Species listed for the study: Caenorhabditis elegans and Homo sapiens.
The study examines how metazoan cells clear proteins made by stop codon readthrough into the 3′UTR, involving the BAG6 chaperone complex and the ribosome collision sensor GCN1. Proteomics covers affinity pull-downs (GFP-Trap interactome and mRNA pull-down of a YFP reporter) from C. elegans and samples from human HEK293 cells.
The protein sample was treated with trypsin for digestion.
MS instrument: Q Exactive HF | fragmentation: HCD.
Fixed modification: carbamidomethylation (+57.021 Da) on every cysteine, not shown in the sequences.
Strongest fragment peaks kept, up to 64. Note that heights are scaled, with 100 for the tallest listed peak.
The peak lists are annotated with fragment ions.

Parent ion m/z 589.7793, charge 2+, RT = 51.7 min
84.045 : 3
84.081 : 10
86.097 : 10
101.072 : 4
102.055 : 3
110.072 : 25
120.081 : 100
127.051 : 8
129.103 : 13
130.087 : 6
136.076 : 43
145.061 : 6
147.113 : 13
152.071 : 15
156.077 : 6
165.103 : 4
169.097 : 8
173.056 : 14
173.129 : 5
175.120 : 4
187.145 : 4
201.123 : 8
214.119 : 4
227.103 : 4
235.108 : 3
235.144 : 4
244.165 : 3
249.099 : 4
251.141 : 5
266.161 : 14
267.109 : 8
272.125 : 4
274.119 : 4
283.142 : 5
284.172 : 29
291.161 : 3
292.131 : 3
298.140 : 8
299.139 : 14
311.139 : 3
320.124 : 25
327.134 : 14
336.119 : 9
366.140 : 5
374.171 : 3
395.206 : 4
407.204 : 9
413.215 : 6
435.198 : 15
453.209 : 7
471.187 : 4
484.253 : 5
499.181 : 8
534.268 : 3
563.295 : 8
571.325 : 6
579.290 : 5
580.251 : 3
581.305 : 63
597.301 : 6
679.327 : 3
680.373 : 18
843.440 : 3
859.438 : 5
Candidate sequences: unknown
Neutral mass: 1177.544 Da